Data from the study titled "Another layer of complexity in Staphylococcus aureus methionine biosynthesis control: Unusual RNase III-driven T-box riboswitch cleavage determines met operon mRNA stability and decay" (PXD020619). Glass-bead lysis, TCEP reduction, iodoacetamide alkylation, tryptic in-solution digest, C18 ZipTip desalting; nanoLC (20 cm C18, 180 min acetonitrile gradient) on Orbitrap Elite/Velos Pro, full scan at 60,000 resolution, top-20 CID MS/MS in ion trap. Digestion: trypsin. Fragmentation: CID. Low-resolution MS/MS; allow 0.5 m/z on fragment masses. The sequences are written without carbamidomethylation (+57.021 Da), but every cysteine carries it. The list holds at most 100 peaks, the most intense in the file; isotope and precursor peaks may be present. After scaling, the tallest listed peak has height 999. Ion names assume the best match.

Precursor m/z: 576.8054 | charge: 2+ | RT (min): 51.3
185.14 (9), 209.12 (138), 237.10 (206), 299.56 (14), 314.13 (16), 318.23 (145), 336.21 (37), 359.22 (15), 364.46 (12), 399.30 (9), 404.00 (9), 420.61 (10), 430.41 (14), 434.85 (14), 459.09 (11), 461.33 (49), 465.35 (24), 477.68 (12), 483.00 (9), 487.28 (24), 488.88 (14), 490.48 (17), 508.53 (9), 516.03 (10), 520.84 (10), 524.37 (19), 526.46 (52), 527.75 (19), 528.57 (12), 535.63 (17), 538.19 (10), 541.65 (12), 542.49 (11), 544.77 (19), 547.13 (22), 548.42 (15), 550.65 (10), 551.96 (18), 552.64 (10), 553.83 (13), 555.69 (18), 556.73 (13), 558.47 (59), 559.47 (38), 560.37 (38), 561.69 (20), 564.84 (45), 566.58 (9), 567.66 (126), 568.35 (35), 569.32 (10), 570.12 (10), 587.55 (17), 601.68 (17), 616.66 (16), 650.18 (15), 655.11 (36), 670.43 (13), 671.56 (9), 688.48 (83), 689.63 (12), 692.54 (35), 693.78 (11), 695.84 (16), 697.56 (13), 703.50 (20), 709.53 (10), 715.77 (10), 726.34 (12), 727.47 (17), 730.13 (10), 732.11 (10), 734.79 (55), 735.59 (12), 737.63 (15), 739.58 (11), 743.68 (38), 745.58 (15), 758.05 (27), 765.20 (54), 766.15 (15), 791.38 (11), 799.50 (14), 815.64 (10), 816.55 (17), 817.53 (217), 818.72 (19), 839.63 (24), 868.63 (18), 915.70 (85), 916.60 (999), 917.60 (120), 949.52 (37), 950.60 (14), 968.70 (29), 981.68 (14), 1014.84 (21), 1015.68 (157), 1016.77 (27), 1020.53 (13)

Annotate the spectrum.
461.33 y3, 560.37 y4, 688.48 y5, 817.53 y6, 916.60 y7, 1015.68 y8, 237.10 b2, 336.21 b3, 465.35 b4, 692.54 b6, 839.63 b7, 968.70 b8, 318.23 b3-18, 209.12 a2, 567.66 prec-18^2, 689.63 y5+i, 818.72 y6+i, 917.60 y7+i, 1016.77 y8+i

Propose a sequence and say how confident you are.
1) HVVEQVFER[Label:13C(6)15N(4)] (prob. 0.99)

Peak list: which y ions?
y3, y4, y5, y6, y7 and y8.

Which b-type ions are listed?
b2, b3, b4, b6, b7 and b8.

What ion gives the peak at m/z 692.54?
That's b6 at m/z 692.54, in other words the first 6 residues (HVVEQV), charge 1+.